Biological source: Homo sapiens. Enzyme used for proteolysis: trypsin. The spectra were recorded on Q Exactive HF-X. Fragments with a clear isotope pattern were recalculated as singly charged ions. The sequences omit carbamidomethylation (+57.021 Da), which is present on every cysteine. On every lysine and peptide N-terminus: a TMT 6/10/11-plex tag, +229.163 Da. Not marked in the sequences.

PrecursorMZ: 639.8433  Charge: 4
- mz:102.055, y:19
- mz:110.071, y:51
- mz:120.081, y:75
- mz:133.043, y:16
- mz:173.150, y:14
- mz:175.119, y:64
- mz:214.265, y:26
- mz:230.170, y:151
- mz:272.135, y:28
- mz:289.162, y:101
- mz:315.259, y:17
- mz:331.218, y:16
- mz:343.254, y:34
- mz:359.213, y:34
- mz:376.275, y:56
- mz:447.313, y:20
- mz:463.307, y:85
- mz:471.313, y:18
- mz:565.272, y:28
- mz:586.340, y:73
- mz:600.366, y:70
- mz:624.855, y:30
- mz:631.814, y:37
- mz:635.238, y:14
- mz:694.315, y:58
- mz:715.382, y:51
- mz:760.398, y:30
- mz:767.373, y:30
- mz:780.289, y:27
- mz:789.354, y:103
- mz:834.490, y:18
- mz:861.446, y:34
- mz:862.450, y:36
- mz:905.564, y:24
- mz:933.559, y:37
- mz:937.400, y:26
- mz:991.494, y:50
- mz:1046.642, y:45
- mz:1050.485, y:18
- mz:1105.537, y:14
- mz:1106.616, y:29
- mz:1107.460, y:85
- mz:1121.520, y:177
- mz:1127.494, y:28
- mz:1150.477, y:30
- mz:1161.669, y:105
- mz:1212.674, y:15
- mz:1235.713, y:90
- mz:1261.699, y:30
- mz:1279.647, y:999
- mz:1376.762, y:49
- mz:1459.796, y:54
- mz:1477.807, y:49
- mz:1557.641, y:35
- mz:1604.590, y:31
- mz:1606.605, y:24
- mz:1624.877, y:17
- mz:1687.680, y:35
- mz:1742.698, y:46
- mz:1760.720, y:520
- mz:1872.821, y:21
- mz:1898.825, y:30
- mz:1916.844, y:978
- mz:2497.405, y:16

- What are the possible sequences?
  KCSVIN[+0.9840]SQTFATCHSK, 99%

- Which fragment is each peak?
  110.071 is imm(H); 120.081 is imm(F); 133.043 is imm(C(cam)); 230.170 is whole tag; 376.275 is y1; 463.307 is y2; 600.366 is y3; 624.855 is b7 2+; 760.398 is y4; 834.490 is b3; 861.446 is y5; 862.450 is y5 iso1; 905.564 is a4; 933.559 is b4; 1046.642 is b5; 1161.669 is b6; 1376.762 is b8; 1459.796 is b9-H2O; 1477.807 is b9; 1624.877 is b10

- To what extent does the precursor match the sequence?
  Compared with the calculated m/z (639.8434), the error amounts to -0.1 ppm.

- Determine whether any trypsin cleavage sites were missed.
  Yes; the enzyme missed 1, after K1.